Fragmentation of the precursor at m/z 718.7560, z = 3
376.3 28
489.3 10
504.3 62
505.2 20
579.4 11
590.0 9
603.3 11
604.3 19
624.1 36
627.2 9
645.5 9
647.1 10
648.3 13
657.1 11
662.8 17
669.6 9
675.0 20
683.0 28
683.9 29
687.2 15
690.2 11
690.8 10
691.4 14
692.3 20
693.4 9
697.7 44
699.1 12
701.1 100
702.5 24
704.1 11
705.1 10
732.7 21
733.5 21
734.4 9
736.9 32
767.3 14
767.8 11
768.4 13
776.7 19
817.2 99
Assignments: 376.3 (y1), 504.3 (y2), 505.2 (y2 iso1), 603.3 (y3), 624.1 (b10 2+), 697.7 (b11 2+), 776.7 (b13 2+), 817.2 (b14-H2O 2+)
Best candidate: (tmt)-LVGLESFSLAFASVQK(tmt)
Match probability: 90%
Lower-ranked matches: none found
Modifications: a TMT 6/10/11-plex tag on the N-terminus and a TMT 6/10/11-plex tag on K16 | Molecular formula: C95[13C]8H166N20[15N]2O27 | Explained intensity: 36% | Bonds covered: 5 of 15 | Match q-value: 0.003 | Protein match: Small subunit processome component 20 homolog (Utp20, Q5XG71) | Location: 2706-2721 | Residues the ladder does not order: L1-A10, A12-S13

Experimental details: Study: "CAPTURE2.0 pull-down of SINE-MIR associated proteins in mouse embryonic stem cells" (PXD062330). Organism: Mus musculus. The digestion used trypsin. Spectra were acquired by CID fragmentation; the instrument was Orbitrap Eclipse. The fragment scans are low resolution (about ±0.5 m/z).